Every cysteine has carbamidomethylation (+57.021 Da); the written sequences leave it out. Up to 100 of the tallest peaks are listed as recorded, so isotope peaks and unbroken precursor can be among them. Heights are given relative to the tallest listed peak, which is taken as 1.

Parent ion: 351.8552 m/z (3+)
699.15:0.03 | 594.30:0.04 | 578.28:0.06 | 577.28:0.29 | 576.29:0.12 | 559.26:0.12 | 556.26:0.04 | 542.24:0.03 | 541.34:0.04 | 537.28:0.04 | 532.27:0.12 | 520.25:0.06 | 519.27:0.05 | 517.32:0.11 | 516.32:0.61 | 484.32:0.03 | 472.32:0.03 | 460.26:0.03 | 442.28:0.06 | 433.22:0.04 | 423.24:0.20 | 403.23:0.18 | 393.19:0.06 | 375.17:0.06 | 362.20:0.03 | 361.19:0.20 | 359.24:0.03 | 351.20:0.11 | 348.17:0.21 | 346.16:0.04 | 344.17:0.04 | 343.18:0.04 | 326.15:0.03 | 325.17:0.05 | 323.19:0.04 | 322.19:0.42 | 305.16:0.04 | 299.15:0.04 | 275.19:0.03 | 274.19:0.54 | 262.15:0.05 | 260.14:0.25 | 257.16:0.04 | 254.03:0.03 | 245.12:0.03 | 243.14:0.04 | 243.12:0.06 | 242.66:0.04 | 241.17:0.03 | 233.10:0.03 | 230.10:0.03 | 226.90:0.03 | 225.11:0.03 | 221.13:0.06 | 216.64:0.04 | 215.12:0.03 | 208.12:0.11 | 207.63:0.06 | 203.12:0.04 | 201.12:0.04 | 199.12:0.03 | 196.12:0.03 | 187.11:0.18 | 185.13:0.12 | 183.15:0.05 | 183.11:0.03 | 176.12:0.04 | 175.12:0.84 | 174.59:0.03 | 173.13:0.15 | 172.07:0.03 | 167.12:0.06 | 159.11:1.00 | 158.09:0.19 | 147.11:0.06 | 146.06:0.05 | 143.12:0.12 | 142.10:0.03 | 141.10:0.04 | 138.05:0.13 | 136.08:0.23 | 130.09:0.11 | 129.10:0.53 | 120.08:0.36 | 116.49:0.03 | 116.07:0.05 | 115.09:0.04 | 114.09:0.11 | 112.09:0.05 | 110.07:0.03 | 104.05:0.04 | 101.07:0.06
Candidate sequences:
1) KMTVGNTFR	99%
Molecular formula: C45H76N14O13S
Theoretical neutral mass: 1052.5437 Da
Intensity explained: 35%
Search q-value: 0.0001
Protein: Mitochondrial DNA replication protein YHM2 (NCU01689, V5INK3)
Protein's organism: Neurospora crassa
Observed mass: 1052.544 Da
What each peak is: 175.12: y1 | 322.19: y2 | 423.24: y3 | 537.28: y4 | 594.30: y5 | 260.14: b2 | 361.19: b3 | 460.26: b4 | 158.09: y1-NH3 | 305.16: y2-NH3 | 203.12: y3-H2O++ | 519.27: y4-H2O | 520.25: y4-NH3 | 576.29: y5-H2O | 577.28: y5-NH3 | 243.12: b2-NH3 | 343.18: b3-H2O | 344.17: b3-NH3 | 104.05: M immonium | 112.09: R-NH3 immonium | 120.08: F immonium | 176.12: y1 iso1 | 323.19: y2 iso1 | 362.20: b3 iso1 | 578.28: y5-NH3 iso1

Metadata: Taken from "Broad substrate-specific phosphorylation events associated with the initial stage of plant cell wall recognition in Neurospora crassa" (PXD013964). The sample analysed here came from Neurospora crassa. Conditions of this sample: strain: FGSC 2489; genotype: wild type; medium: Vogel's salts, pre-grown on 2% sucrose; treatment: D-xylose; dose: 2 mM; time: 2 minute. Digested with trypsin. Instrument: Q Exactive.